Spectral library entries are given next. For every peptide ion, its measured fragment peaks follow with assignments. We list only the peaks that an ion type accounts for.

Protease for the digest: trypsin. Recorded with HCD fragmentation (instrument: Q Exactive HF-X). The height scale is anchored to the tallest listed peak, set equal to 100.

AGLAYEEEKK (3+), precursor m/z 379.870
101.073 20 a2
102.057 9 immonium E
129.067 32 b2
129.104 57 y1-18
130.088 11 y1-17
136.077 78 immonium Y
143.120 100 internal GL-28
147.115 20 y1
157.136 19 internal LA-28
171.115 51 internal GL
185.131 16 internal LA
207.115 56 internal AY-28
235.110 16 internal AY
241.084 5 internal EE-18
242.154 29 b3
257.202 6 y2-18
258.148 9 y4-18(2+)
259.095 9 internal EE
265.121 10 internal YE-28
275.211 29 y2
293.117 9 internal YE
322.672 4 y5-18(2+)
386.244 6 y3-18
404.256 9 y3
413.208 43 y6(2+)
422.162 7 internal YEE
448.727 51 y7(2+)
493.195 4 internal AYEE
505.270 9 y8(2+)
515.288 9 y4-18
516.240 4 internal EEEK
533.298 25 y4
533.781 21 y9(2+)
644.335 15 y5-18
662.344 55 y5
825.404 52 y6
896.447 60 y7
Probability correct: 0.99

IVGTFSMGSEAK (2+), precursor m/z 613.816
120.083 16 immonium F
129.104 10 y1-18
130.088 3 y1-17
147.115 8 y1
159.079 4 internal GT
185.167 100 a2
213.162 32 b2
218.153 7 y2
240.137 3 internal VGT-18
258.148 3 internal VGT
270.184 7 b3
347.198 3 y3
353.225 3 b4-18
434.230 5 y4
470.219 4 y9-18(2+)
491.252 13 y5
498.733 6 y10-18(2+)
622.294 10 y6
709.327 21 y7
856.397 17 y8
957.447 6 y9
996.458 10 y10-18
1014.468 75 y10
1113.541 11 y11
Probability correct: 0.99

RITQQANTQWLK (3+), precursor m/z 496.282
101.073 55 immonium Q
129.104 90 y1-18
130.088 46 y1-17
147.115 78 y1
159.093 23 immonium W
241.151 30 b4-18(2+)
250.156 28 b4(2+)
260.200 20 y2
270.196 36 b2
371.244 45 b3
499.305 100 b4
627.367 66 b5
675.391 30 y5
772.412 22 y6-17
789.436 54 y6
860.482 89 y7
Probability correct: 0.99